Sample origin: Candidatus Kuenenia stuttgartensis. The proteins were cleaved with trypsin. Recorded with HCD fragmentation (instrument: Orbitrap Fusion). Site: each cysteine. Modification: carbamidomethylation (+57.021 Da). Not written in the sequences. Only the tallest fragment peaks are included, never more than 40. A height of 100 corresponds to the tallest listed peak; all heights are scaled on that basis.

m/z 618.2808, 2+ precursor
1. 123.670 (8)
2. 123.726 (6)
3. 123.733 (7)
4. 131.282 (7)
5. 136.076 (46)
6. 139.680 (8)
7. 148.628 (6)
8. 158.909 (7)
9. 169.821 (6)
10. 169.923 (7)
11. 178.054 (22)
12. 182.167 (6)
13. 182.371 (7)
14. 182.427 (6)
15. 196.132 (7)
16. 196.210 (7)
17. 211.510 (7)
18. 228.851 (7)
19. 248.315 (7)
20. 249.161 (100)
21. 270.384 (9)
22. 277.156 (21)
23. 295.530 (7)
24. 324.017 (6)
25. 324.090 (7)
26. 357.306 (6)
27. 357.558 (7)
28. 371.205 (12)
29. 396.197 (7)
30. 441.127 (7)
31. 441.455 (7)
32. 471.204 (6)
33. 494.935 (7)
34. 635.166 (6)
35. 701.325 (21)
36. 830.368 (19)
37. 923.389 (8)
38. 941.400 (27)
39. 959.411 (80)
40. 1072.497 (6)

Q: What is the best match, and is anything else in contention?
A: YIEETNDHSK (prob. 99%)

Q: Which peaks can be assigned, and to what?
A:
249.161  a2
959.411  y8
136.076  imm Y
941.400  y8-18
701.325  y6
277.156  b2
830.368  y7
371.205  y3
471.204  y8-18^2
1072.497  y9

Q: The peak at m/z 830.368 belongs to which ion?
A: m/z 830.368 is labelled y7, which refers to the last 7 residues (ETNDHSK), charge 1+.

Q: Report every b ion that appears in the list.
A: b2.

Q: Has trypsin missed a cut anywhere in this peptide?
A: Count: 0.

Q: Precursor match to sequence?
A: Since the calculated m/z is 618.2806, the error works out to +0.4 ppm.